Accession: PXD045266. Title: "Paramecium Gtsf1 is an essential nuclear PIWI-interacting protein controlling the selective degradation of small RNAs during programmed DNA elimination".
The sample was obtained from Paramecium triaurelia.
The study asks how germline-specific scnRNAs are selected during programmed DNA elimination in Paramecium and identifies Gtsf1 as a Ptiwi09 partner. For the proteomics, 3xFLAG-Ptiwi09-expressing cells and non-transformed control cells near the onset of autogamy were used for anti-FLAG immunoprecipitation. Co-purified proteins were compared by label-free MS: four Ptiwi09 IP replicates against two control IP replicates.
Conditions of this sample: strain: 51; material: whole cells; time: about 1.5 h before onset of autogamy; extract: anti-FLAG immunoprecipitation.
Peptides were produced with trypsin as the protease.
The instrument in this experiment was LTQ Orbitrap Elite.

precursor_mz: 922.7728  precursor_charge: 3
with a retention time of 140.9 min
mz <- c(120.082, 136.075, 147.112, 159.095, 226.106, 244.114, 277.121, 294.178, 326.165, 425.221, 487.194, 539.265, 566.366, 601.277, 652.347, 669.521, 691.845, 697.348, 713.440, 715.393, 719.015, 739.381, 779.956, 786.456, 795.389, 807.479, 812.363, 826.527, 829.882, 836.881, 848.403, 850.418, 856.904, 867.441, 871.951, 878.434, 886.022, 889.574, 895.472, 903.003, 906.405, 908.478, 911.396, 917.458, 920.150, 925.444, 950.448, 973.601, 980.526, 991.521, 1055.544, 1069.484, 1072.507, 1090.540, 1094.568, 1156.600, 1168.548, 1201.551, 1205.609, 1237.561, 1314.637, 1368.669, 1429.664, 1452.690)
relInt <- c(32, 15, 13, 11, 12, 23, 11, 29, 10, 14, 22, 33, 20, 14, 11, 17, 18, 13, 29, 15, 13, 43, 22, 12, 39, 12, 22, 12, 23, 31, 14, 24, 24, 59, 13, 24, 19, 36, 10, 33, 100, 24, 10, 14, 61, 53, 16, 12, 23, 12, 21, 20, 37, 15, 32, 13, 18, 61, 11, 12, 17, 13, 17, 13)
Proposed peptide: unidentified